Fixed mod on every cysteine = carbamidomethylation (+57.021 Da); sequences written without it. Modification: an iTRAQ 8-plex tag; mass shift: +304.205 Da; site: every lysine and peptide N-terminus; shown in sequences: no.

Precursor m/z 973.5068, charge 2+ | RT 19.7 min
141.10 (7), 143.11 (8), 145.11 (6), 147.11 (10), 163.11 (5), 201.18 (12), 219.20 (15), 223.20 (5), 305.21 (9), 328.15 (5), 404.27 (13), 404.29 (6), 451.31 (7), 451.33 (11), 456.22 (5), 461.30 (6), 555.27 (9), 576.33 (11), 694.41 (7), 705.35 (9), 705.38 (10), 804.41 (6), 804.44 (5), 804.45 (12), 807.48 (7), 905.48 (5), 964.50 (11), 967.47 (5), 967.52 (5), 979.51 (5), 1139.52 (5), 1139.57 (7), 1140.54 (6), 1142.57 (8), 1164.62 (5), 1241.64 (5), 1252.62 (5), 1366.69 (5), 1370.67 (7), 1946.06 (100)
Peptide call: VGDEVYGDINEK
Confidence in the match: 0.99
Mods: only the fixed ones; Molecular formula: C71[13C]14H136N20[15N]2O29; Error: -13.5 ppm; Intensity explained: 25%; Protein match: Enoyl reductase (ER) domain-containing protein (Ahy_A06g029967, A0A445CUR8); Order not fixed by the main ion series: G7-D8, E11-K12
Explained peaks: 694.41 y3; 807.48 y4; 404.27 b1; 461.30 b2; 576.33 b3; 705.38 b4; 804.44 b5; 967.52 b6; 1139.57 b8; 1252.62 b9; 1366.69 b10; 905.48 y5-NH3; 964.50 parent-H2O++

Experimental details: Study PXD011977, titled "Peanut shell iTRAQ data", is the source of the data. Taxon: Arachis hypogaea. Sample details: run type: fraction series; material: shell; extract: high-pH reversed-phase peptide fraction; itraq channels: mixed treatment conditions. The digestion used trypsin. The instrument used was TripleTOF 5600.